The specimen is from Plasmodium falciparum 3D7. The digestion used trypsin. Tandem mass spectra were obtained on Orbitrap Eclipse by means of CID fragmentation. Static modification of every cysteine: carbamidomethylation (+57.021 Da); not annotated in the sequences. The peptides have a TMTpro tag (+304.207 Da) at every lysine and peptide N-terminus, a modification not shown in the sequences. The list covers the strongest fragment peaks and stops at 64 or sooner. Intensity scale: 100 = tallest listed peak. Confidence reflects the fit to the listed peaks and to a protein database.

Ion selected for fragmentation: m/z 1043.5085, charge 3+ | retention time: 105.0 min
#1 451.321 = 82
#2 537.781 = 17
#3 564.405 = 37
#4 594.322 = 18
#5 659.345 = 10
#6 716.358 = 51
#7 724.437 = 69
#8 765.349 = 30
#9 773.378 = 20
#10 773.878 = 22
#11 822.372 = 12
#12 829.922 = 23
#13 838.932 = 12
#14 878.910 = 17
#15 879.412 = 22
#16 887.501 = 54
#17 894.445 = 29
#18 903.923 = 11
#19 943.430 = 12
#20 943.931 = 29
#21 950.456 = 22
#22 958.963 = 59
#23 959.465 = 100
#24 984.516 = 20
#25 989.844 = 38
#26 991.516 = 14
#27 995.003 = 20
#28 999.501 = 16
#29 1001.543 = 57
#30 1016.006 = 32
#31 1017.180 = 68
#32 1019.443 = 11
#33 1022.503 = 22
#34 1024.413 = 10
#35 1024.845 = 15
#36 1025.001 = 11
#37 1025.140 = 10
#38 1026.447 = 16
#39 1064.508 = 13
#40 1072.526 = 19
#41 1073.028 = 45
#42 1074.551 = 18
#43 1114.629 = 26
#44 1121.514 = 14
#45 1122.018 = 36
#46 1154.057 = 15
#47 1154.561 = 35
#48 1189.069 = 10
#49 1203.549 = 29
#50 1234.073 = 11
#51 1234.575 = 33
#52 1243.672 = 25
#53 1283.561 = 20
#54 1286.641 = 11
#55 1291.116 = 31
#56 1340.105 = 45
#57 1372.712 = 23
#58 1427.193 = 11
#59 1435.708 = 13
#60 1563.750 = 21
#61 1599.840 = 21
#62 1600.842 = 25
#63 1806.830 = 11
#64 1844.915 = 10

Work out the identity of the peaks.
451.321	y_1 +K
564.405	y_2 +I
724.437	y_3 +C
887.501	y_4 +Y
1001.543	y_5 +N
1114.629	y_6 +I
1243.672	y_7 +E
1372.712	y_8 +E
1599.840	y_10 +NI
991.516	b_6
765.349	b_10++
822.372	b_11++ +N
878.910	b_12++ +I
943.430	b_13++ +E
1121.514	b_16++ +EIN
984.516	y_5-NH3
1074.551	b_7-H3PO4
537.781	b_7-H3PO4++
594.322	b_8-H3PO4++
716.358	b_10-H3PO4++
773.378	b_11-H3PO4++
829.922	b_12-H3PO4++
894.445	b_13-H3PO4++
958.963	b_14-H3PO4++
1072.526	b_16-H3PO4++
1154.057	b_17-H3PO4++
1234.073	b_18-H3PO4++
773.878	b_11-H3PO4++ 13C
879.412	b_12++ 13C
959.465	b_14-H3PO4++ 13C
1073.028	b_16-H3PO4++ 13C
1122.018	b_16++ 13C
1154.561	b_17-H3PO4++ 13C
1234.575	b_18-H3PO4++ 13C
1600.842	y_10 13C

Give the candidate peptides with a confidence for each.
ERQSGET[+79.9663]LEDNIEEINYCIK, probable, 95%